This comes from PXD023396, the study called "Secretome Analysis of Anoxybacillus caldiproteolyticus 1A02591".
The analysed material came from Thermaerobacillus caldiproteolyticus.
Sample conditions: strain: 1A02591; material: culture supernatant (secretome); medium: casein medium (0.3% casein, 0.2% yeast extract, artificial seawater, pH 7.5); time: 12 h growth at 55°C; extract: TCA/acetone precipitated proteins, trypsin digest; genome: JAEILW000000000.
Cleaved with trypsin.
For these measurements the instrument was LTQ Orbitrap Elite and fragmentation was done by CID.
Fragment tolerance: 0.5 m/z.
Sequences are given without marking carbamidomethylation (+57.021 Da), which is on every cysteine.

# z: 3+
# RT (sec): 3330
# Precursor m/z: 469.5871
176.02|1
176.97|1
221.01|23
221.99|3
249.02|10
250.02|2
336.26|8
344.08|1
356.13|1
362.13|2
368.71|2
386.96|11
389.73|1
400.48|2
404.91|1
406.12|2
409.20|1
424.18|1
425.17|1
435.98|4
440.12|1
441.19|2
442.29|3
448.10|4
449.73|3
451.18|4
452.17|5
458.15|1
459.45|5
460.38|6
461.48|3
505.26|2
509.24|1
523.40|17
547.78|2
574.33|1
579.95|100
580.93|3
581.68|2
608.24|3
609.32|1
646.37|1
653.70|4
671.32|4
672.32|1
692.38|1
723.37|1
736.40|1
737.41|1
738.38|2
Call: TFLM(ox)VKPDGVQR
Certainty: confident, 99%
PTMs: oxidation on M4
Calculated monoisotopic mass: 1405.7388 Da
Error: +0.5 ppm
Bond coverage: 5 of 11
Protein: Nucleoside diphosphate kinase (ndk, A0A7V9Z6Q1)
Residues the ladder does not order: T1-F2, P7-R12
Peak annotations:
221.01  a2
249.02  b2
336.26  y6^2
386.96  y10^3
400.48  y7^2
442.29  y4-17
449.73  y8^2
523.40  y9^2
579.95  y10^2
608.24  b5
609.32  b5 M+1
671.32  y6
672.32  y6 M+1